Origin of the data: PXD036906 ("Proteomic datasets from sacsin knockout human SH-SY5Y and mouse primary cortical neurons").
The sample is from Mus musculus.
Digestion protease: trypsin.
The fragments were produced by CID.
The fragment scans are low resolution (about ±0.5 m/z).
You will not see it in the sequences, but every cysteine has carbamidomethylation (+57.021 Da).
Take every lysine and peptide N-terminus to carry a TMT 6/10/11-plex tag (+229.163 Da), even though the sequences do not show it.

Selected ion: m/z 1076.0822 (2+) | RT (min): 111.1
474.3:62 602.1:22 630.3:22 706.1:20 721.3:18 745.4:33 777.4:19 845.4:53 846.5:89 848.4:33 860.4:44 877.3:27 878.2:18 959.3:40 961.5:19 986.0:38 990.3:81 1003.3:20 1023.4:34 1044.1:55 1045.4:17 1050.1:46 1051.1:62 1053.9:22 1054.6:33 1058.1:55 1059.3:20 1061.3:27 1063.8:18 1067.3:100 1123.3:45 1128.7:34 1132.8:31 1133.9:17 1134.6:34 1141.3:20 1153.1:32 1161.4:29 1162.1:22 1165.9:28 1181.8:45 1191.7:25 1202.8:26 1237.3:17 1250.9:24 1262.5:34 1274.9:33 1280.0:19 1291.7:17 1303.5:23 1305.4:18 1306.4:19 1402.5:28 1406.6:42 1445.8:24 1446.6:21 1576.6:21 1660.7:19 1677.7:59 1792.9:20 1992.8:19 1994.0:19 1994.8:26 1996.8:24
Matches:
* SSLLDDTTVTLSLCQLR (confidence 0.90)
Modifications: only the fixed ones
Chemical formula: C88[13C]4H160N23[15N]O32S
Calculated monoisotopic mass: 2150.1456 Da
Precursor error: +2.0 ppm
Matched intensity: 20%
Cleavages seen: 6 of 16
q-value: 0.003
Protein: TBC domain-containing protein kinase-like protein (Tbck, Q8BM85)
Location: 373-389
Stretches of unproven order: S1-L4, T8-V9, L11-R17
Explained peaks: 990.3 y8, 1291.7 y11, 1406.6 y12, 630.3 b4, 745.4 b5, 860.4 b6, 961.5 b7, 1161.4 b9, 1262.5 b10, 1067.3 parent-H2O(2+)